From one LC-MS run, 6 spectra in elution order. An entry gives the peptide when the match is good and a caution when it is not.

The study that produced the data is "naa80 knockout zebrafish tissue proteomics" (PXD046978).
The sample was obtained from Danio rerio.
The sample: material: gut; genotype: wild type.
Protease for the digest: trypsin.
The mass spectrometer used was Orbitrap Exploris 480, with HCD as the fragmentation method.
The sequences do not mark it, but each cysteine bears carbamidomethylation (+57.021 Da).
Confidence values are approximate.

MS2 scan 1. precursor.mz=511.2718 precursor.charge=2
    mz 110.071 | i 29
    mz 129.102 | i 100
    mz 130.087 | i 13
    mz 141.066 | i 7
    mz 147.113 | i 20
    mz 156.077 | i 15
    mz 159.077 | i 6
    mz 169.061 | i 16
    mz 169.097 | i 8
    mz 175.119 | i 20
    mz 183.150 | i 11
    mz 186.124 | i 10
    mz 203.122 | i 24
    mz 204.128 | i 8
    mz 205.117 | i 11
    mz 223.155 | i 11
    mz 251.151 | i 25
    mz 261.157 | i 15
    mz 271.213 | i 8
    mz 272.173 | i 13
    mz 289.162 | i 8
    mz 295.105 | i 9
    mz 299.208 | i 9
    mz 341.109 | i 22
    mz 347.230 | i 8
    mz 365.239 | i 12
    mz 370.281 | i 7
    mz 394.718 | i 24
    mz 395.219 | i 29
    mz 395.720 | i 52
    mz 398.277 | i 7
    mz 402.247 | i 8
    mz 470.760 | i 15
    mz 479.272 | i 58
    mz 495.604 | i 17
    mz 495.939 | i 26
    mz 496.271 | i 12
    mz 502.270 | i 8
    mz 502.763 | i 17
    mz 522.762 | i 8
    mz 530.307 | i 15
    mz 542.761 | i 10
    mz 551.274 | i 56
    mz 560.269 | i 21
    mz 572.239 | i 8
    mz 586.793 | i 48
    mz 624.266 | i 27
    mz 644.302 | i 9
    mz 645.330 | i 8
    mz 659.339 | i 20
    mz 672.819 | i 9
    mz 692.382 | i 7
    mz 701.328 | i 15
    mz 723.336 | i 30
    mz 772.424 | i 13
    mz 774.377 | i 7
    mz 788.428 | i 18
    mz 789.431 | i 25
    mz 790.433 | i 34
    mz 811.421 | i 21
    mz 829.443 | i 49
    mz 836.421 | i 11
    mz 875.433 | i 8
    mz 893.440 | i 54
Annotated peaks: 147.113 y1 +K, 261.157 y3 +GG, 624.266 y6 +SM[Oxidation]E, 723.336 y7 +V, 836.421 y8 +I, 893.440 y9 +G, 186.124 b2 +KG, 299.208 b3 +I, 398.277 b4 +V, 875.433 b9, 129.102 y1-H2O, 130.087 y1-NH3, 560.269 y6-CH4SO, 659.339 y7-CH4SO, 772.424 y8-CH4SO, 829.443 y9-CH4SO, 169.097 b2-NH3, 271.213 a3, 370.281 a4, 479.272 parent-CH4SO²⁺, 502.270 parent-H2O²⁺, 502.763 parent-NH3²⁺
Suggested sequence: KGIVSM[Oxidation]EGGK
Posterior probability: 0.99
Could also be: -
Formula: C42H76N12O15S
Mass error: +1.6 ppm
Share of listed intensity explained: 41%
Neutral mass: 1020.529 Da

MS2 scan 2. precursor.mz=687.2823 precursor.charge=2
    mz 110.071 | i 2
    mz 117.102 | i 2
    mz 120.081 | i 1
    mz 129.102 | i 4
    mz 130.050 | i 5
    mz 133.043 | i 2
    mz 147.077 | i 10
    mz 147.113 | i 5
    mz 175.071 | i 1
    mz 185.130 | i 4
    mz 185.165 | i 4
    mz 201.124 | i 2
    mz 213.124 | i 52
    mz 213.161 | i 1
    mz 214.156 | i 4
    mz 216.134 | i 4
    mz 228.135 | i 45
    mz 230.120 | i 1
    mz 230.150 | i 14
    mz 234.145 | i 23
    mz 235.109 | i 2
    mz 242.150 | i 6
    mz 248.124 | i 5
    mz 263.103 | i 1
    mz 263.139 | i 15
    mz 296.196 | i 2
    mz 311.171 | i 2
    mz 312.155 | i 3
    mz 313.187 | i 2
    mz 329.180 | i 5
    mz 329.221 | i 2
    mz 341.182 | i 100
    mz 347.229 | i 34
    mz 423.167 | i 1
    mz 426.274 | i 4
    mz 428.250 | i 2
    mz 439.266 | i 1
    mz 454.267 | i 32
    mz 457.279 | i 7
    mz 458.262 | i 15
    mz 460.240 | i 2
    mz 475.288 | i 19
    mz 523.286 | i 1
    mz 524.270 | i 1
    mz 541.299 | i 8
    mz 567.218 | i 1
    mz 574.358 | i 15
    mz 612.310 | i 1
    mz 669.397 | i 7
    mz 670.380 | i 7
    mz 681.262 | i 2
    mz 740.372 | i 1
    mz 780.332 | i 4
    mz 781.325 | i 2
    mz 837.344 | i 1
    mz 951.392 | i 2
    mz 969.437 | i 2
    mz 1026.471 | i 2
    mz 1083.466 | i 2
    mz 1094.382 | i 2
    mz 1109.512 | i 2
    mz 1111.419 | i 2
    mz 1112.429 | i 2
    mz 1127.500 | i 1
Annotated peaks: 263.139 y2 +PF, 423.167 y3 +C, 567.218 b6, 681.262 b7 +N, 780.332 b8 +V, 837.344 b9 +G, 951.392 b10 +N, 1111.419 b11 +C, 1094.382 b11-NH3, 110.071 imm H, 120.081 imm F, 133.043 imm C(cam), 1112.429 b11 13C
Suggested sequence: AGHDGENVGNCPF
Posterior probability: 0.85
Could also be: -
Formula: C56H80N18O21S
Mass error: +2.5 ppm
Share of listed intensity explained: 7%
Neutral mass: 1372.550 Da

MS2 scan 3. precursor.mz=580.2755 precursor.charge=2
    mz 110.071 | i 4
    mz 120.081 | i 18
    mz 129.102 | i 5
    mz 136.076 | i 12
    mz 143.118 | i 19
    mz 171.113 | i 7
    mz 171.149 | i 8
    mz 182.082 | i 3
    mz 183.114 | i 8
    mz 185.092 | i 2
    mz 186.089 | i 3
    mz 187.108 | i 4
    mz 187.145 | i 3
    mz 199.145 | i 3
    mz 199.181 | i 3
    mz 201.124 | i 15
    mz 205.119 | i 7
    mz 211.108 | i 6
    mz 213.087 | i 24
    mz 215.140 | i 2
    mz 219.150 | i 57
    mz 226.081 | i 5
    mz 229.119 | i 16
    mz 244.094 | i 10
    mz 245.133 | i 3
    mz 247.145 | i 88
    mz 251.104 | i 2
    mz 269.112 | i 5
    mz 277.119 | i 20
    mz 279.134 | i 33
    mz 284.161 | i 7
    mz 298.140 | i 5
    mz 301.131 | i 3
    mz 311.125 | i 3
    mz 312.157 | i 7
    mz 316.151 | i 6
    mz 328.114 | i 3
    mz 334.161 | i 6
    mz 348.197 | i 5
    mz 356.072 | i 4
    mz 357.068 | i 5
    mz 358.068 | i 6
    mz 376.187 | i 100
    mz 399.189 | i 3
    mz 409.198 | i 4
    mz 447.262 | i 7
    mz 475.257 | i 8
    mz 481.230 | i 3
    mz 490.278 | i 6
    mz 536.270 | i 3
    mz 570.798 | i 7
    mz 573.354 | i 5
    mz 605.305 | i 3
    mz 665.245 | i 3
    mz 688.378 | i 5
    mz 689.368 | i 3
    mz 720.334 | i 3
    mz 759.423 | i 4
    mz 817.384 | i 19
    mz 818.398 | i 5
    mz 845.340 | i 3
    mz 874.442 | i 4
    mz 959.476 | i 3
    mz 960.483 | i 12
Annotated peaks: 187.108 y2 +PA, 490.278 y4 +FR, 605.305 y5 +D, 720.334 y6 +D, 817.384 y7 +P, 409.198 y7²⁺, 244.094 b2 +EN, 226.081 b2-H2O, 120.081 imm F
Suggested sequence: ENVPDDFRPA
Posterior probability: 0.80
Could also be: -
Neutral mass: 1158.536 Da

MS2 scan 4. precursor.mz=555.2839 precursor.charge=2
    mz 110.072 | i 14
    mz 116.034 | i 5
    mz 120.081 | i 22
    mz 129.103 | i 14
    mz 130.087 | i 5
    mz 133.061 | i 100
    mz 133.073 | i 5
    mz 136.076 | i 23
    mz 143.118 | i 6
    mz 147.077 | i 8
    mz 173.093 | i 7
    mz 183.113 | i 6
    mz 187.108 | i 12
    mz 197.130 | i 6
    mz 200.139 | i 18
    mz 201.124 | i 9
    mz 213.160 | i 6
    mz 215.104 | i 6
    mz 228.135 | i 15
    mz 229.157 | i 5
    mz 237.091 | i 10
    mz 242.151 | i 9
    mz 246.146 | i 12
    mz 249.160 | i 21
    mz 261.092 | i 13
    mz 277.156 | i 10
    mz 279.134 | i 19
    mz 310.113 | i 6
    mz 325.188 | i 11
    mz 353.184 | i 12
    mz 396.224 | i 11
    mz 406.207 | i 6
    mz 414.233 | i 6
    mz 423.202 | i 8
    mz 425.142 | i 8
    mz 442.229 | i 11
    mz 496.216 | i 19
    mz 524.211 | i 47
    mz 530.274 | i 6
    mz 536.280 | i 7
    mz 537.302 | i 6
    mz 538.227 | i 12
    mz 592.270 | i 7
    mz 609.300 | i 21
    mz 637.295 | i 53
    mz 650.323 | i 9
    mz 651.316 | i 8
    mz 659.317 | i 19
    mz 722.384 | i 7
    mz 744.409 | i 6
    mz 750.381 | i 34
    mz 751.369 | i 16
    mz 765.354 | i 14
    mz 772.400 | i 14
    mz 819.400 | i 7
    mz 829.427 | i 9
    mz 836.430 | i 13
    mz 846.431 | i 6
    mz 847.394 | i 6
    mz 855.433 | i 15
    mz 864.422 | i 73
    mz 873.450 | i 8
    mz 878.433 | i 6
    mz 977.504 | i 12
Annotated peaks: 133.061 y1 +N, 246.146 y2 +I, 215.104 b2 +VD, 524.211 b5 +DGH, 637.295 b6 +I, 750.381 b7 +I, 864.422 b8 +N, 977.504 b9 +I, 116.034 y1-NH3, 228.135 y2-H2O, 878.433 y8-NH3, 847.394 b8-NH3, 187.108 a2, 496.216 a5, 609.300 a6, 722.384 a7, 836.430 a8, 310.113 int DGH, 423.202 int DGHI, 425.142 int DDGH, 110.072 imm H
Suggested sequence: VDDGHIININ
Posterior probability: 0.99
Could also be: -
Formula: C47H76N14O17
Mass error: +1.8 ppm
Share of listed intensity explained: 52%
Neutral mass: 1108.553 Da

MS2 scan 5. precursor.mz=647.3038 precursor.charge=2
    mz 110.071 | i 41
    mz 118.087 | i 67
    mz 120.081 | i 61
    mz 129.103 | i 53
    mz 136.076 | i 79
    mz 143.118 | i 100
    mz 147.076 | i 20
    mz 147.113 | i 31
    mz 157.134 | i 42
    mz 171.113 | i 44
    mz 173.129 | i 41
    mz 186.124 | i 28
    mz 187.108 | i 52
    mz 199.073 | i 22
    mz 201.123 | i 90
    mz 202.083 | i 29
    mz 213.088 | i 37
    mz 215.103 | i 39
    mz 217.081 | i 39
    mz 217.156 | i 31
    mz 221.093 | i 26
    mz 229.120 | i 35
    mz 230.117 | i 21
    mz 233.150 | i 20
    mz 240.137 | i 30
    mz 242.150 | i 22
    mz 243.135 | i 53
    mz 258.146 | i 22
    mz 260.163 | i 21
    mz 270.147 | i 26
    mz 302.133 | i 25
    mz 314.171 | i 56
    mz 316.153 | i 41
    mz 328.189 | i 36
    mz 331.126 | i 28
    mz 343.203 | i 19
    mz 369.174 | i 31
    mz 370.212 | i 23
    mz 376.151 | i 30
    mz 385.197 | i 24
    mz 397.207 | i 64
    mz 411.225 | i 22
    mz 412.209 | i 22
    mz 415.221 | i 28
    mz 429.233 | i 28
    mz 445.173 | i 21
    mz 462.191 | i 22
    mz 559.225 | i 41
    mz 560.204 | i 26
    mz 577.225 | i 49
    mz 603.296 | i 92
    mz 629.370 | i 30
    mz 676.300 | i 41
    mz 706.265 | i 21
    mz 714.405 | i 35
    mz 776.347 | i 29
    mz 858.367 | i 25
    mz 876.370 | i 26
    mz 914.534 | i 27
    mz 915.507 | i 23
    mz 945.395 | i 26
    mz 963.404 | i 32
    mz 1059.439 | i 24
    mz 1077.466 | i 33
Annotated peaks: 118.087 y1 +V, 217.156 y2 +V, 171.113 b2 +GL, 258.146 b3 +S, 876.370 b8, 963.404 b9 +S, 1077.466 b10 +N, 314.171 y3-NH3, 776.347 y7-NH3, 240.137 b3-H2O, 369.174 b4-H2O, 858.367 b8-H2O, 945.395 b9-H2O, 1059.439 b10-H2O, 143.118 a2, 331.126 int SEN, 376.151 int PDY, 577.225 int PDYSN, 676.300 int PDYSNV, 136.076 imm Y
Suggested sequence: GLSENPDYSNVV
Posterior probability: 0.99
Could also be: -
Formula: C55H84N14O22
Mass error: +3.5 ppm
Share of listed intensity explained: 35%
Neutral mass: 1292.593 Da

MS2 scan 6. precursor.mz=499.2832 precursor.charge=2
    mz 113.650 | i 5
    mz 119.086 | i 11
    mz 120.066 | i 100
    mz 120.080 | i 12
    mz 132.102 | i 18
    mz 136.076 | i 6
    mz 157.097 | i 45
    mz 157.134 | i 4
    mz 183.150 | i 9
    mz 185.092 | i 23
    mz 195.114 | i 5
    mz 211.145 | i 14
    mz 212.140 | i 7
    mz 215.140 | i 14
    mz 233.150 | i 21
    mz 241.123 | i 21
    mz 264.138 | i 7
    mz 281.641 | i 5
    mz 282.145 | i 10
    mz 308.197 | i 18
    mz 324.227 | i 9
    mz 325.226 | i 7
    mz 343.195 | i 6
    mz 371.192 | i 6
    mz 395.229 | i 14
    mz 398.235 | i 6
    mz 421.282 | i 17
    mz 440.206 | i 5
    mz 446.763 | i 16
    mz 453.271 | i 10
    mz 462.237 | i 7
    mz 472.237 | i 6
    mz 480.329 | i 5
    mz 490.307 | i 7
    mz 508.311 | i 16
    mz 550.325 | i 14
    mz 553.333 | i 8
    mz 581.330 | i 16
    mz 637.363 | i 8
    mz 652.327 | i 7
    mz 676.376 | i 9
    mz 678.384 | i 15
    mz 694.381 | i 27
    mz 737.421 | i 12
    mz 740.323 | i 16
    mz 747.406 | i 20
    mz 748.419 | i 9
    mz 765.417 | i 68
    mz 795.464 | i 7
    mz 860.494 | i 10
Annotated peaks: 120.066 y1 +T, 233.150 y2 +L, 185.092 b2 +SP, 282.145 b3 +P, 395.229 b4 +L, 508.311 b5 +L, 637.363 b6 +E, 694.381 b7 +G, 765.417 b8 +A, 215.140 y2-H2O, 343.195 y4-H2O, 472.237 y5-H2O, 795.464 y8-H2O, 264.138 b3-H2O, 490.307 b5-H2O, 676.376 b7-H2O, 747.406 b8-H2O, 860.494 b9-H2O, 157.097 a2, 737.421 a8, 183.150 int PL-CO, 195.114 int PP, 211.145 int PL, 308.197 int PPL, 324.227 int PLL, 371.192 int LEGA, 421.282 int PPLL, 453.271 int PLLE, 550.325 int PPLLE, 581.330 int PLLEGA
Suggested sequence: SPPLLEGALT
Posterior probability: 0.99
Could also be: -
Formula: C45H76N10O15
Mass error: +2.7 ppm
Share of listed intensity explained: 74%
Neutral mass: 996.552 Da